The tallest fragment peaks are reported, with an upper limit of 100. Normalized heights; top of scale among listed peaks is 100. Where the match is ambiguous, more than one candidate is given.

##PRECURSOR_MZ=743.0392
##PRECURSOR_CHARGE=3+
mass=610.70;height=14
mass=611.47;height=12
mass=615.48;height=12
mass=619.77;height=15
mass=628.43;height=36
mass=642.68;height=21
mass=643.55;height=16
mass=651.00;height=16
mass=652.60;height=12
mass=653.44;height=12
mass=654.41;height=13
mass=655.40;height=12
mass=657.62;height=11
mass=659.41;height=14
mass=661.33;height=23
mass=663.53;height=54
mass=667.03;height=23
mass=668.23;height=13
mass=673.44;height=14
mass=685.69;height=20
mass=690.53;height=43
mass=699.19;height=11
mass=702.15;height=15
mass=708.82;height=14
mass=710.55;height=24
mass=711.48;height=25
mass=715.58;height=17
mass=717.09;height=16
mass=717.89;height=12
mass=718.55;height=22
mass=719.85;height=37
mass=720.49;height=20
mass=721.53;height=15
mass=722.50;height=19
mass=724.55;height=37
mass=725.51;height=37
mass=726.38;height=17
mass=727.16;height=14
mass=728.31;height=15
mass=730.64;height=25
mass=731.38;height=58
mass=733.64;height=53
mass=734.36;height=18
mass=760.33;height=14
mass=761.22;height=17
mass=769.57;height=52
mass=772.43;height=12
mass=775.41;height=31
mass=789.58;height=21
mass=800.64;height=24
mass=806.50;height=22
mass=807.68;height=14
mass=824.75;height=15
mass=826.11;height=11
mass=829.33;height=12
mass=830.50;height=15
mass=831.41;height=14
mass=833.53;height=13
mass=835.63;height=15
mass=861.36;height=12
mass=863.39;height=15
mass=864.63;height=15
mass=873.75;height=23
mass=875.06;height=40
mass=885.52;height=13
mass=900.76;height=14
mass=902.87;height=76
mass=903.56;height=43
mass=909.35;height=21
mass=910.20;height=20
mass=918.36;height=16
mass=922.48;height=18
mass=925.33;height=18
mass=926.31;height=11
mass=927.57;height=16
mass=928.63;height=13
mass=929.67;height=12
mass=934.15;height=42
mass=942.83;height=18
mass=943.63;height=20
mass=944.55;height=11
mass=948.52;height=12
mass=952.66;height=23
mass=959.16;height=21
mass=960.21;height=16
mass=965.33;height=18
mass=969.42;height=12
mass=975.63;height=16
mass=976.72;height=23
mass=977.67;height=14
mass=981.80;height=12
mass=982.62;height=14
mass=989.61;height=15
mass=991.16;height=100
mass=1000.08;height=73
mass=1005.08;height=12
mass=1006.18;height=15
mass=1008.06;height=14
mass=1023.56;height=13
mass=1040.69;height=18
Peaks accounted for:
628.43  y6
775.41  y7 +F
922.48  y8 +M(+15.99)
1023.56  y9 +T
663.53  y13²⁺
719.85  y14²⁺ +L
769.57  y15²⁺ +V
1000.08  y19²⁺
690.53  b6
789.58  b7 +V
989.61  b9 +LS
934.15  b18²⁺
Shortlist:
  DLYANIVLSGGTTM(+15.99)FPGIADR (0.99)
Elemental formula: C98H155N25O32S; Precursor mass error: -1.5 ppm; Intensity explained: 20%; Backbone bonds with an ion: 10 of 20

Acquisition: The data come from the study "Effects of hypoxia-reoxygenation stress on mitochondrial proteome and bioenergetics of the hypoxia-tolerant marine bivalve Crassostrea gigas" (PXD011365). The sample originates from Magallana gigas. Experimental condition: material: gill mitochondria; extract: phosphoprotein-enriched mitochondrial proteins. Proteins were subjected to digestion with trypsin. Fragment masses are of low resolution, good to about 0.5 m/z.